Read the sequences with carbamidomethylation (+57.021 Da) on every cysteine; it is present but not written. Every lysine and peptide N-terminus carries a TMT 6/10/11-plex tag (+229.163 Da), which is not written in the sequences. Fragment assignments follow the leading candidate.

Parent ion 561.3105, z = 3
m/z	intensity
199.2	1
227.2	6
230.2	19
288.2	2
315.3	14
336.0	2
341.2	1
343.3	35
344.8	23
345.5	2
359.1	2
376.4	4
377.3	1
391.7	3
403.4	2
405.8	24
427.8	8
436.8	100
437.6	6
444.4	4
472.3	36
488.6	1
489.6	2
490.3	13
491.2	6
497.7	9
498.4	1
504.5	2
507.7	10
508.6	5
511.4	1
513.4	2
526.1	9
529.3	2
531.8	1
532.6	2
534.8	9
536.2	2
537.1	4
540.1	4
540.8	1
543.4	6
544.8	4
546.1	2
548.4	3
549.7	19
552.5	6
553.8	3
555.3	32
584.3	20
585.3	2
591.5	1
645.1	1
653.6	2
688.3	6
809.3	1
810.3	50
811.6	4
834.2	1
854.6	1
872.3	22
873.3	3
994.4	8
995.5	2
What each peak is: y6 2+ 436.8 | b5 810.3 | p-H2O 3+ 555.3 | b5 2+ 405.8 | y4 2+ 344.8 | y6 872.3 | b3 584.3 | y8 2+ 549.7 | b7 2+ 497.7 | y6-H2O 2+ 427.8 | b7 994.4 | y4 688.3 | y6 isotope 873.3 | b1 359.1 | b3 isotope 585.3 | b7 isotope 995.5
Proposed sequence: EPQPEPSPSQK
Reliability: 0.99
PTMs: only the fixed ones; Chemical formula: C68[13C]8H122N16[15N]2O24; Calculated monoisotopic mass: 1680.9088 Da; Backbone bonds with an ion: 4 of 10; Protein match: Potassium voltage-gated channel subfamily KQT member 2 (Kcnq2, Q9Z351); Position in protein: 398-408; Organism: Mus musculus; Measured neutral mass: 1680.910 Da

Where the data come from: The sample originates from Mus musculus. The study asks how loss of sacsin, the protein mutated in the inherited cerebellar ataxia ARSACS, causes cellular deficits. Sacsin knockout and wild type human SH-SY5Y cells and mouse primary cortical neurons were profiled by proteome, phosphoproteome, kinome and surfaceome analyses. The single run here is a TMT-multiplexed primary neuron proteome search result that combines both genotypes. The digestion used trypsin. Dissociation method: CID. Fragment tolerance: 0.5 m/z.